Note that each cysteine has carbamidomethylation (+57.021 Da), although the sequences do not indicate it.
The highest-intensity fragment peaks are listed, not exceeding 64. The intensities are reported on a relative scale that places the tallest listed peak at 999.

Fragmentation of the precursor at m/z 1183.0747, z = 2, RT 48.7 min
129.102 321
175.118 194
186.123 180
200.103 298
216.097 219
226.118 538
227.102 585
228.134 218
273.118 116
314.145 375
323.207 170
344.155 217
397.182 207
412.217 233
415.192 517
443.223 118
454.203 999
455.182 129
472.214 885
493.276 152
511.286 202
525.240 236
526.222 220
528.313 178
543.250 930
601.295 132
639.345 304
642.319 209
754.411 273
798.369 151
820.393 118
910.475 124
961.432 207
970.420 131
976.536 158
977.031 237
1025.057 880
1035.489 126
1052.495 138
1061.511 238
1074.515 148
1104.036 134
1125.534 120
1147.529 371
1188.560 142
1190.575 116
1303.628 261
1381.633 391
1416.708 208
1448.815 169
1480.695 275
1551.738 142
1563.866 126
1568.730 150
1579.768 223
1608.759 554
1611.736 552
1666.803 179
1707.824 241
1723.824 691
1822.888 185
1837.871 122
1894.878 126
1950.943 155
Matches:
  [Carbamyl]-GVNTGAVGSYIYDRDPEGKVQP	99%
Theoretical neutral mass: 2364.1346 Da
Precursor error: +0.1 ppm
Explained intensity: 63%
Organism: Homo sapiens
Observed mass: 2364.135 Da
Order taken from the database: G1-V2, Y12-D15, P16-E17, G18-V20
Peaks accounted for:
129.102 321 unassigned
175.118 194 unassigned
186.123 180 int. GK
200.103 298 b2
216.097 219 int. NT
226.118 538 y2-H2O
227.102 585 y2-NH3
228.134 218 int. VQ
273.118 116 int. NTG
314.145 375 b3
323.207 170 unassigned
344.155 217 int. NTGA
397.182 207 b4-H2O
412.217 233 int. PEGK
415.192 517 b4
443.223 118 unassigned
454.203 999 b5-H2O
455.182 129 unassigned
472.214 885 b5
493.276 152 unassigned
511.286 202 y5-NH3
525.240 236 b6-H2O
526.222 220 b6-NH3
528.313 178 y5
543.250 930 b6
601.295 132 unassigned
639.345 304 y6-H2O
642.319 209 b7
754.411 273 y7
798.369 151 unassigned
820.393 118 unassigned
910.475 124 unassigned
961.432 207 unassigned
970.420 131 unassigned
976.536 158 unassigned
977.031 237 unassigned
1025.057 880 unassigned
1035.489 126 unassigned
1052.495 138 unassigned
1061.511 238 b20++
1074.515 148 y20-H2O++
1104.036 134 unassigned
1125.534 120 b21++
1147.529 371 unassigned
1188.560 142 unassigned
1190.575 116 unassigned
1303.628 261 y11
1381.633 391 unassigned
1416.708 208 y12
1448.815 169 unassigned
1480.695 275 unassigned
1551.738 142 unassigned
1563.866 126 unassigned
1568.730 150 unassigned
1579.768 223 y13
1608.759 554 unassigned
1611.736 552 b15
1666.803 179 y14
1707.824 241 unassigned
1723.824 691 y15
1822.888 185 y16
1837.871 122 unassigned
1894.878 126 unassigned
1950.943 155 y18

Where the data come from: The sample analysed here came from Homo sapiens. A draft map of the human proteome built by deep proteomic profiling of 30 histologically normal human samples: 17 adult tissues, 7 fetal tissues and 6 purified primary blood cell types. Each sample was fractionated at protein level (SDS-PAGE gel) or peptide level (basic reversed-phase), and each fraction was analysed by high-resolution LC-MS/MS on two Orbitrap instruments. Recorded for this sample: clinical group: histologically normal; time: fetal; material: heart; extract: basic reversed-phase peptide fractionation; method: basic reversed-phase fractionation, LTQ Orbitrap Elite; fraction: 25. The data were collected using HCD fragmentation.